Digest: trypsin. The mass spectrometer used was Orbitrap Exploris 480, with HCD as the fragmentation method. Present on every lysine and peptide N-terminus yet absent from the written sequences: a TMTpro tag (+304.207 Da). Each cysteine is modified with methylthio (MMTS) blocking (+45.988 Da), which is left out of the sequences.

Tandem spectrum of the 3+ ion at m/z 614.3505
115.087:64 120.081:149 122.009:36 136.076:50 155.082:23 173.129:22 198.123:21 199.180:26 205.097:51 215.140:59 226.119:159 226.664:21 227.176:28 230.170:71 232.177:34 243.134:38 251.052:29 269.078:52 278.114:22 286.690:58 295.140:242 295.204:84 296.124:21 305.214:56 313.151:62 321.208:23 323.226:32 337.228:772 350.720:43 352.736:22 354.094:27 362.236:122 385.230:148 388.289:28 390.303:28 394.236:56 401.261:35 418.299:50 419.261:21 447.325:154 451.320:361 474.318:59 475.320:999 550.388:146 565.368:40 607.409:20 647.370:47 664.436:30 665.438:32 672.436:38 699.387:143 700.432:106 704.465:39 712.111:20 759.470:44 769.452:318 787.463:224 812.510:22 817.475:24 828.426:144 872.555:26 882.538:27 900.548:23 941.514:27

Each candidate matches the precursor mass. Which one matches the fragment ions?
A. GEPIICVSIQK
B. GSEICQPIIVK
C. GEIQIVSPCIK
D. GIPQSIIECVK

(D)

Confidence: confident
Labelled peaks:
- 475.320: b_2
- 451.320: y_1
- 769.452: b_5-H2O
- 295.140: PQS-H2O internal
- 787.463: b_5
- 226.119: PQ internal
- 447.325: a_2
- 550.388: y_2
- 828.426: y_4
- 699.387: y_3
- 362.236: b_1
- 700.432: b_4
- 313.151: PQS internal
- 215.140: IE-CO internal
- 305.214: intact tag
- 759.470: a_5
- 243.134: IE internal
- 672.436: a_4
- 227.176: II internal
- 941.514: y_5
- 882.538: b_6-H2O
- 199.180: II-CO internal
- 872.555: a_6
- 900.548: b_6
- 198.123: PQ-CO internal